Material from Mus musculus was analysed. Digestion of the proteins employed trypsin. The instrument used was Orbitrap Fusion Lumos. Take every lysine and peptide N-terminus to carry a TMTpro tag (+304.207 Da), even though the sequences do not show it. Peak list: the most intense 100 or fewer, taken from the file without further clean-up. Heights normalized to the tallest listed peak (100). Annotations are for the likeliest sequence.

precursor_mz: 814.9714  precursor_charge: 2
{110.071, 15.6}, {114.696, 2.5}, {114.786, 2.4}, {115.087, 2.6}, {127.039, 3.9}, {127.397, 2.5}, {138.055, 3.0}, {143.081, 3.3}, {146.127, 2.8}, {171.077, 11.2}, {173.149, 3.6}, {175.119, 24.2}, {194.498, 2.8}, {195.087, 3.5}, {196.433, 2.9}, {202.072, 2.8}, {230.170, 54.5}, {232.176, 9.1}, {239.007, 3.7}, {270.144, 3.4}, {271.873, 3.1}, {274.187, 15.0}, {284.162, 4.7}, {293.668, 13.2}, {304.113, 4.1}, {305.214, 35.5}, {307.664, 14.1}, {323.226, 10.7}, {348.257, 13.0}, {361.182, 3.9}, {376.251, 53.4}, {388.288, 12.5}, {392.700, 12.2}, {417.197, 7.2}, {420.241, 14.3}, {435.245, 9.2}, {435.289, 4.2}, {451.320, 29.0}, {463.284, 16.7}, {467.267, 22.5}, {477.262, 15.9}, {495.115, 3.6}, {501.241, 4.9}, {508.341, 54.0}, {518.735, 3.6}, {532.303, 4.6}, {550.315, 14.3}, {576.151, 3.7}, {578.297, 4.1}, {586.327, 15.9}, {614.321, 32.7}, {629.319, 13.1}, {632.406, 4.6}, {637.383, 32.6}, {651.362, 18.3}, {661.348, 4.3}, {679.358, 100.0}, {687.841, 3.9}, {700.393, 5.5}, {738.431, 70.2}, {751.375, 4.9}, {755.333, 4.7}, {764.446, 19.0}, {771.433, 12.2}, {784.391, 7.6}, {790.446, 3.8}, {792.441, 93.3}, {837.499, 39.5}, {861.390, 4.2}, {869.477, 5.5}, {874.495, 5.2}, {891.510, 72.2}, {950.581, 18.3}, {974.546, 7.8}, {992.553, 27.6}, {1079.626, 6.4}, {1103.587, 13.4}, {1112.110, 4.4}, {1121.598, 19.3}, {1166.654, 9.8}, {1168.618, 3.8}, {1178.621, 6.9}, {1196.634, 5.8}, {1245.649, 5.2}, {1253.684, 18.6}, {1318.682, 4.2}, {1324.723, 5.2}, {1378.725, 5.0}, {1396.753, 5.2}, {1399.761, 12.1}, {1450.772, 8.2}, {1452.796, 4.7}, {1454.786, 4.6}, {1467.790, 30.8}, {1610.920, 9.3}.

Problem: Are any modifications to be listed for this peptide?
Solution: No reportable modification.

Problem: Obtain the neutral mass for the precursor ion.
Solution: 1627.928 Da, found by subtracting 1.00728 from the m/z and multiplying the difference by 2.

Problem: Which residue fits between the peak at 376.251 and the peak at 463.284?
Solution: Gap of 87.033 observed, consistent with residue mass 87.032 for serine (S).

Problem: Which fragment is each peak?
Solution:
  451.320 y1 +K
  508.341 y2 +G
  637.383 y3 +E
  738.431 y4 +T
  837.499 y5 +V
  950.581 y6 +I
  1079.626 y7 +E
  1166.654 y8 +S
  1253.684 y9 +S
  376.251 b1 +A
  463.284 b2 +S
  550.315 b3 +S
  679.358 b4 +E
  792.441 b5 +I
  891.510 b6 +V
  992.553 b7 +T
  1121.598 b8 +E
  1178.621 b9 +G
  532.303 b3-18
  661.348 b4-18
  974.546 b7-18
  1103.587 b8-18
  348.257 a1
  435.289 a2
  651.362 a4
  764.446 a5
  304.113 internal-SSE
  417.197 internal-SSEI
  305.214 cleaved tag

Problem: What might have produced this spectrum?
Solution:
  ASSEIVTEGK, 99%

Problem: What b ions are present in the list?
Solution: b1, b2, b3, b4, b5, b6, b7, b8 and b9.